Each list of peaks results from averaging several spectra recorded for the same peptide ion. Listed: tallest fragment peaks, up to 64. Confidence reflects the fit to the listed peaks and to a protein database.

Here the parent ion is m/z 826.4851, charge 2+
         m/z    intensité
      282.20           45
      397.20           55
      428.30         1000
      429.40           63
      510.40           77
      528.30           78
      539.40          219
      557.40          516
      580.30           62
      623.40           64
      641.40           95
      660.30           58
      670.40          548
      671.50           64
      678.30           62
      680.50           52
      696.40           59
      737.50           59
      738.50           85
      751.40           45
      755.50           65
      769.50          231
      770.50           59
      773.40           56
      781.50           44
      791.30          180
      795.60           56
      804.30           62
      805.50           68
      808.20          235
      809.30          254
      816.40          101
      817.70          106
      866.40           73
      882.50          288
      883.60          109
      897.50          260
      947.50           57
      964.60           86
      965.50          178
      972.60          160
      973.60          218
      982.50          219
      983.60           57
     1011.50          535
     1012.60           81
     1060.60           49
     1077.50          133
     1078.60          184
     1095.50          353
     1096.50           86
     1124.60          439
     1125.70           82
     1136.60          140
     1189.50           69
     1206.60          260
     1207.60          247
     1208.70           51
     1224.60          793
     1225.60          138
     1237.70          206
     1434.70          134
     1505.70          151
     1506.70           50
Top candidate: LDSVILNAGVLEPIAK
Certainty: 0.98
Molecular formula: C75H130N18O23
Backbone bonds with an ion: 10 of 15
Protein: Uncharacterized oxidoreductase C30D10.05c (SPBC30D10.05c, O14351)
Residues: 79-94
Fragment ions: 397.20 is b(4)-H2O; 428.30 is y(4); 429.40 is y(4) 13C; 528.30 is b(5); 557.40 is y(5); 623.40 is b(6)-H2O; 641.40 is b(6); 670.40 is y(6); 671.50 is y(6) 13C; 737.50 is b(7)-H2O; 738.50 is b(7)-NH3; 751.40 is y(7)-H2O; 755.50 is b(7); 769.50 is y(7); 770.50 is y(7) 13C; 809.30 is b(8)-NH3; 817.70 is precursor-H2O 2+; 866.40 is b(9)-NH3; 897.50 is y(9); 965.50 is b(10)-NH3; 982.50 is b(10); 983.60 is b(10) 13C; 1011.50 is y(10); 1012.60 is y(10) 13C; 1077.50 is b(11)-H2O; 1078.60 is b(11)-NH3; 1095.50 is b(11); 1096.50 is b(11) 13C; 1124.60 is y(11); 1125.70 is y(11) 13C; 1206.60 is b(12)-H2O; 1224.60 is b(12); 1225.60 is b(12) 13C; 1237.70 is y(12); 1434.70 is b(14); 1505.70 is b(15); 1506.70 is b(15) 13C

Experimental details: The biological material was derived from Schizosaccharomyces pombe. Fragmentation technique: CID. Fragment m/z values are accurate only to about 0.5.